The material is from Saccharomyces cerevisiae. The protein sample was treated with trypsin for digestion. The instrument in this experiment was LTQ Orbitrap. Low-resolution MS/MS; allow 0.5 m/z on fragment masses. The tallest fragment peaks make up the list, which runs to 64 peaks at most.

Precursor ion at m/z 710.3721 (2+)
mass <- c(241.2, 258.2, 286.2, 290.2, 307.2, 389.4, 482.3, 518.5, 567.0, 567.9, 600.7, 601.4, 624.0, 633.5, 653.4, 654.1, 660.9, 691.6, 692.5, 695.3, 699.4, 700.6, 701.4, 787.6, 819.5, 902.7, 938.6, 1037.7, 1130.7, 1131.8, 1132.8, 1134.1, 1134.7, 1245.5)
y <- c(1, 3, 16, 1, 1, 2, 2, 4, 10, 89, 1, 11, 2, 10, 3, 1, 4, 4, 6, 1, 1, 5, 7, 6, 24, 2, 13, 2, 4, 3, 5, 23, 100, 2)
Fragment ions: y7 = 938.6, y8 = 1037.7, y9 = 1134.7, y9++ = 567.9, y10++ = 660.9, b2 = 286.2, b4 = 482.3, a2 = 258.2, precursor-H2O++ = 701.4
Best match: VWPVLWDEVDR[Label:13C(6)] [75%]